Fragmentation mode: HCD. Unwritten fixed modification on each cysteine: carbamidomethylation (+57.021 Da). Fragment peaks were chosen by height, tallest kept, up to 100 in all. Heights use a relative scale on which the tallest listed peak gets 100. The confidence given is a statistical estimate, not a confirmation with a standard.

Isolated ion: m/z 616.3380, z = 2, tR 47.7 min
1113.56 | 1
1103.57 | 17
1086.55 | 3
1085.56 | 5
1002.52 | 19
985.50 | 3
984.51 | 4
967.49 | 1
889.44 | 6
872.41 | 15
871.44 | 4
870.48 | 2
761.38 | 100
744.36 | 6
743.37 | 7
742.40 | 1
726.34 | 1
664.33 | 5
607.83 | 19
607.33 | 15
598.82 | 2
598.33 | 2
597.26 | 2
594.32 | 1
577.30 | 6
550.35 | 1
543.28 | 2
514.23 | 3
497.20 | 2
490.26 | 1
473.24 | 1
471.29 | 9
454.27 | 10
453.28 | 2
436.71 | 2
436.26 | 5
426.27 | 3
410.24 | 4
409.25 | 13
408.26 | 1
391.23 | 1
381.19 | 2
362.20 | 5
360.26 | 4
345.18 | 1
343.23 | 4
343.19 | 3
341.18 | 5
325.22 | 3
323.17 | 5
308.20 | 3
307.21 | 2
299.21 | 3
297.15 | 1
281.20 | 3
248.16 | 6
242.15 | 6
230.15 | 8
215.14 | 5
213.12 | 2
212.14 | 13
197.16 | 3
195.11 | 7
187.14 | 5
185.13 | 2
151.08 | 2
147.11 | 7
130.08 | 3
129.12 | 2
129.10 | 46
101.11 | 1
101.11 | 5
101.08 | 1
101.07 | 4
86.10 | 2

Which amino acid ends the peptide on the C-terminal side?
It is lysine (K).

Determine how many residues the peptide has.
Peptide length = 11 residues.

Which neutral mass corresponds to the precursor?
Result 1230.661 Da; calc: (m/z − 1.00728) × 2.

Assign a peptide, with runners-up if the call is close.
KTLQPSSQNTK - confident

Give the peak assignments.
86.10: imm. L/I, 101.11: a1, 212.14: b2-H2O, 213.12: b2-NH3, 215.14: TL internal, 230.15: b2, 242.15: LQ internal, 248.16: y2, 325.22: b3-H2O, 343.23: b3, 345.18: y3-NH3, 362.20: y3, 381.19: y7++, 436.71: y8-NH3++, 453.28: b4-H2O, 454.27: b4-NH3, 471.29: b4, 473.24: y4-NH3, 490.26: y4, 514.23: PSSQN internal, 543.28: b10++, 577.30: y5, 607.33: prec-H2O++, 607.83: prec-NH3++, 664.33: y6, 743.37: y7-H2O, 744.36: y7-NH3, 761.38: y7, 870.48: b8, 871.44: y8-H2O, 872.41: y8-NH3, 889.44: y8, 967.49: b9-NH3, 984.51: b9, 985.50: y9-NH3, 1002.52: y9, 1085.56: b10, 1086.55: y10-NH3, 1103.57: y10

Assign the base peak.
m/z: 761.38 | Ion: y7 | Description: the last 7 residues (PSSQNTK), charge 1+

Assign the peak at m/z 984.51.
m/z 984.51 is identified as b9, representing the first 9 residues (KTLQPSSQN), charge 1+.